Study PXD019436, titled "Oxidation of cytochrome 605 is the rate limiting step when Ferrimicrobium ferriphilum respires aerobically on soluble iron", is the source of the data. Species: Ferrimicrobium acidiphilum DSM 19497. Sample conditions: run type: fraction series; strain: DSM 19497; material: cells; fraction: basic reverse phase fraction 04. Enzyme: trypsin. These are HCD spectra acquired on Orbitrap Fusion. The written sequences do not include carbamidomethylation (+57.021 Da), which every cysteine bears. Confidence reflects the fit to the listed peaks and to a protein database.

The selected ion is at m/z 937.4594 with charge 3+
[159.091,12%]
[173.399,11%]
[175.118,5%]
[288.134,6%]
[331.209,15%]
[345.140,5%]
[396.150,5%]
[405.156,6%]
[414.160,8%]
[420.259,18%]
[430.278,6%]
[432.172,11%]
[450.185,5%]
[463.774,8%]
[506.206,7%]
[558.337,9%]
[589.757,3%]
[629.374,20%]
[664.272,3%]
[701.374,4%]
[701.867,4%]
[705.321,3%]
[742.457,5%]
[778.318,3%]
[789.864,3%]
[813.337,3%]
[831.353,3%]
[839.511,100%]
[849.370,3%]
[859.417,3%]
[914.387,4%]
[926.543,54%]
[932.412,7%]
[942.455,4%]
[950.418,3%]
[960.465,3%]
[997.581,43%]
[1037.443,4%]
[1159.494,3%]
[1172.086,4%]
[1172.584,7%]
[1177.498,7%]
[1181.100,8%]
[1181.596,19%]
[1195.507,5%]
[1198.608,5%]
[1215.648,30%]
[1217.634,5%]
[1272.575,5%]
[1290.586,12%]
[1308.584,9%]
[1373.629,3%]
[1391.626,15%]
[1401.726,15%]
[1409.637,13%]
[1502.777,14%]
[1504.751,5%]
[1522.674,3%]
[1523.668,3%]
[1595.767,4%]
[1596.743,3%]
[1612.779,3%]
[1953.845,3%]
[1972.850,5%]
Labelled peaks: 175.12 = y1 +R | 331.21 = y3 +GV | 430.28 = y4 +V | 558.34 = y5 +Q | 629.37 = y6 +A | 742.46 = y7 +I | 839.51 = y8 +P | 420.26 = y8++ | 926.54 = y9 +S | 463.77 = y9++ | 997.58 = y10 +A | 1215.65 = y11 +W(diox) | 1401.73 = y12 +W | 701.37 = y12++ | 1502.78 = y13 +T | 1181.10 = y23++ | 450.19 = b5 | 778.32 = b9 | 849.37 = b10 +A | 950.42 = b11 +T | 1037.44 = b12 +S | 1195.51 = b14 +GT | 1308.58 = b15 +I | 1409.64 = b16 +T | 1198.61 = y11-NH3 | 1172.09 = y23-H2O++ | 1172.58 = y23-NH3++ | 345.14 = b4-H2O | 432.17 = b5-H2O | 831.35 = b10-H2O | 1177.50 = b14-H2O | 1290.59 = b15-H2O | 1391.63 = b16-H2O | 1953.85 = b20-H2O | 288.13 = int(TW) | 405.16 = int(WW(diox)) | 506.21 = int(TWW(diox)) | 159.09 = imm. W | 1181.60 = y23++ isotope
Hits: {"SSSTSPSGSATSGTITWW(diox)ASPIAQVGVR": "90%"}
Mods: dioxidation on W18 | Theoretical neutral mass: 2809.3519 Da | Cleavages seen: 18 of 27 | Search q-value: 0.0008 | Source protein: Putative ABC transporter-binding protein (FEAC_27220, A0A0D8FQH5) | Position in protein: 38-65 | Organism: Ferrimicrobium acidiphilum | Neutral mass: 2809.356 Da | Residues whose order the peaks leave open: S1-S5, P6-S9, G13-T14, G26-V27